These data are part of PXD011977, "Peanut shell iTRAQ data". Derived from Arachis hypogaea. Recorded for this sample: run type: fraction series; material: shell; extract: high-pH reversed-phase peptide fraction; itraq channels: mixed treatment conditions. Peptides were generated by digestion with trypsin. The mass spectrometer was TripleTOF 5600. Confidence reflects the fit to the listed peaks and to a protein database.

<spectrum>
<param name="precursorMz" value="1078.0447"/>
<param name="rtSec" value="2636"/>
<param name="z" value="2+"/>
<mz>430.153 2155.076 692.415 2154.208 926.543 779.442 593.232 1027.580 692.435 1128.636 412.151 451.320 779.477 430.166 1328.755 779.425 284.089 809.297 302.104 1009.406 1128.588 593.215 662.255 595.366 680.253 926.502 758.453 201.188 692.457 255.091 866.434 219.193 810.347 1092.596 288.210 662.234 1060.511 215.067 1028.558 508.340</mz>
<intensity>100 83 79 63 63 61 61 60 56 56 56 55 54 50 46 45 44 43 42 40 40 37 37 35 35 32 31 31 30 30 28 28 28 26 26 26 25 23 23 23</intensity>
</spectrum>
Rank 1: [Acetyl]-GDSQYSFSLTTFSPSGK[iTRAQ8plex]
Probability correct: 99%
Not ruled out: nothing close
Modifications: acetylation on the N-terminus and an iTRAQ 8-plex tag on K17
Formula: C89[13C]7H143N22[15N]O33
Matched intensity: 50%
Bonds covered: 14 of 16
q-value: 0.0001
Ion assignments: 215.067 b2+, 284.089 b3-H2O+, 302.104 b3+, 412.151 b4-H2O+, 430.153 b4+, 451.320 y1+, 508.340 y2+, 593.215 b5+, 595.366 y3+, 662.234 b6-H2O+, 680.253 b6+, 692.415 y4+, 779.442 y5+, 809.297 b7-H2O+, 926.543 y6+, 1027.580 y7+, 1128.636 y8+, 1328.755 y10+